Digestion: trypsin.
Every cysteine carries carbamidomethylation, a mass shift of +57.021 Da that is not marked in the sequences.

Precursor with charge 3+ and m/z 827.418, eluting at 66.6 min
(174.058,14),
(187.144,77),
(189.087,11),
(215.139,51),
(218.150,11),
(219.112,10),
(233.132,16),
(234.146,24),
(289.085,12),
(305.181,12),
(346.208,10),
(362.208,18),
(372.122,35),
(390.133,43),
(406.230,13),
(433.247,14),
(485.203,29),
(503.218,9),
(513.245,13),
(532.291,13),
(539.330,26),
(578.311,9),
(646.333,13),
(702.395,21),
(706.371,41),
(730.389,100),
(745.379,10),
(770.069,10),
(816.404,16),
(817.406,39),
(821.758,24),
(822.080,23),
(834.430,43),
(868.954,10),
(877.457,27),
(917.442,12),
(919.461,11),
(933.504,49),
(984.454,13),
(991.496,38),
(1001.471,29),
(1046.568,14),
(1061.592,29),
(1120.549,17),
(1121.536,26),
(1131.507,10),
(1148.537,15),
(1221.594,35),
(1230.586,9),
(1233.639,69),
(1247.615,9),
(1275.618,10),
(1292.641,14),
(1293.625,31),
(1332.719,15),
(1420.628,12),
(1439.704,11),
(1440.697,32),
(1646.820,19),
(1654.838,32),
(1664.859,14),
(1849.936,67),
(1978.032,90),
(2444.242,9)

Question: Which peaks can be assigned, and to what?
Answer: 234.15 y2 | 305.18 y3 | 406.23 y4 | 578.31 y6 | 706.37 y8 | 834.43 y9 | 933.50 y10 | 1061.59 y11 | 1233.64 y13 | 1332.72 y14 | 1664.86 y17 | 1849.94 y19 | 1978.03 y20 | 174.06 b1 | 289.09 b2 | 390.13 b3 | 503.22 b4 | 1001.47 b9 | 1148.54 b10 | 1247.62 b11 | 1646.82 b15 | 817.41 y9-NH3 | 372.12 b3-H2O | 485.20 b4-H2O | 984.45 b9-NH3 | 1131.51 b10-NH3 | 1230.59 b11-NH3 | 1120.55 a10 | 187.14 int(TI-CO) | 215.14 int(TI)

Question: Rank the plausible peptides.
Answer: [+42.0106]-MDTIKNAANFVGDKVQGATATASK (99%)

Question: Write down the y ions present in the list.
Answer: y2, y3, y4, y6, y8, y9, y10, y11, y13, y14, y17, y19 and y20.

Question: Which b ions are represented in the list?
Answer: b1, b2, b3, b4, b9, b10, b11 and b15.